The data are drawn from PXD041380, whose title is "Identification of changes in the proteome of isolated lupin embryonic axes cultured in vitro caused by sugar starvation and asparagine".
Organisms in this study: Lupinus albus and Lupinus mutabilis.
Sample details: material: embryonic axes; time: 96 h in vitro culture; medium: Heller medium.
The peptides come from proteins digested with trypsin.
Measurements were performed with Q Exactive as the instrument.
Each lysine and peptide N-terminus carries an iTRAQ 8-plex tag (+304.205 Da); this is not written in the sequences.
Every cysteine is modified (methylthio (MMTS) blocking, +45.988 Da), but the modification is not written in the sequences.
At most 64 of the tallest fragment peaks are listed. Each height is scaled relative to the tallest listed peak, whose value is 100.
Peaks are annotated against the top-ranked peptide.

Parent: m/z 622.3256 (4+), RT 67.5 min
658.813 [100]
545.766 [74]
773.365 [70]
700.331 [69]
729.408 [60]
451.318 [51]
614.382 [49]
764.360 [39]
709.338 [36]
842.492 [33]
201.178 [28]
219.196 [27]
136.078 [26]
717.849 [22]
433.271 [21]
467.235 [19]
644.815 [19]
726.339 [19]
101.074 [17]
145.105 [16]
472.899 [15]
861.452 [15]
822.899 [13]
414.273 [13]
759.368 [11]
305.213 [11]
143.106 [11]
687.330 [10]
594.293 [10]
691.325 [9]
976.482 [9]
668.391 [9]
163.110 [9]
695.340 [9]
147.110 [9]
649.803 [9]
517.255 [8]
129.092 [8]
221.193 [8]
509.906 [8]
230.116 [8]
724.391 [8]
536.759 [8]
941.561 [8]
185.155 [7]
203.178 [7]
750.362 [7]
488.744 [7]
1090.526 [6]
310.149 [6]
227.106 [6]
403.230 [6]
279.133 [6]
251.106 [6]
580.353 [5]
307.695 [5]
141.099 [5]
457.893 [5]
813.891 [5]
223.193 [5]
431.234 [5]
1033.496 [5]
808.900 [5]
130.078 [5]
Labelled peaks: 658.813 -> b10^2+, 545.766 -> b8^2+, 773.365 -> b12^2+, 700.331 -> b11-18^2+, 729.408 -> y3, 451.318 -> y1, 614.382 -> y2, 764.360 -> b12-18^2+, 709.338 -> b11^2+, 842.492 -> y4, 136.078 -> Y immonium, 433.271 -> b1, 861.452 -> b5, 822.899 -> b13^2+, 305.213 -> intact tag, 594.293 -> b9^2+, 976.482 -> b6, 649.803 -> b10-18^2+, 517.255 -> b7^2+, 230.116 -> int TQ, 724.391 -> b4, 536.759 -> b8-18^2+, 941.561 -> y5, 488.744 -> b6^2+, 1090.526 -> b8, 307.695 -> y2^2+, 813.891 -> b13-18^2+, 431.234 -> b5^2+, 1033.496 -> b7
Top candidate: QFGSHN(deam)GGPETQVIDYK
How sure: 99%
Modified residues: deamidation on N6; Elemental formula: C96[13C]14H168N28[15N]2O35; Explained intensity: 67%; Order not shown by the fragments: F2-S4